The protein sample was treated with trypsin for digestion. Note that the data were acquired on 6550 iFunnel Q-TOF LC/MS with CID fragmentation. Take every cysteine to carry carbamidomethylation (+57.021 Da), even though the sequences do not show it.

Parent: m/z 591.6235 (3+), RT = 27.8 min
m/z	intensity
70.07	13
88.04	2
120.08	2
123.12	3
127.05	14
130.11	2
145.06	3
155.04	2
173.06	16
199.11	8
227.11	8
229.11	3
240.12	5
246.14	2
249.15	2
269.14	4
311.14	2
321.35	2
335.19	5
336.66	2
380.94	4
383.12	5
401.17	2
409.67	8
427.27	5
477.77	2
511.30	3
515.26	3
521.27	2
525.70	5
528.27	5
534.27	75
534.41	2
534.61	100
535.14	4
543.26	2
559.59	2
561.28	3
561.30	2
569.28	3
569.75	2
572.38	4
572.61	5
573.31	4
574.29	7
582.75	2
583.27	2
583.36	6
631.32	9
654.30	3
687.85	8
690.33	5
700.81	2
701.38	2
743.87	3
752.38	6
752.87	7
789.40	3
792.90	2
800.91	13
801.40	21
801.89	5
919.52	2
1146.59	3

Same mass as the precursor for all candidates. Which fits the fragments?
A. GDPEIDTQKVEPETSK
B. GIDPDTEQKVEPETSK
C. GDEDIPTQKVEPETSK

Which one? A, GDPEIDTQKVEPETSK. Matched b and y fragment ions: 10 for A, 5 for B and 7 for C.

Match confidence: secure, 99%
Annotation: 70.07 immonium P, 88.04 immonium D, 145.06 a2, 155.04 b2-H2O, 173.06 b2, 335.19 y3, 534.27 y14³⁺, 534.61 y14³⁺ 13C, 561.28 y5, 572.61 y15³⁺, 631.32 y11²⁺, 687.85 y12²⁺, 690.33 y6, 743.87 y13-NH3²⁺, 752.38 y13²⁺, 789.40 y7, 800.91 y14²⁺, 801.40 y14²⁺ 13C, 1146.59 y10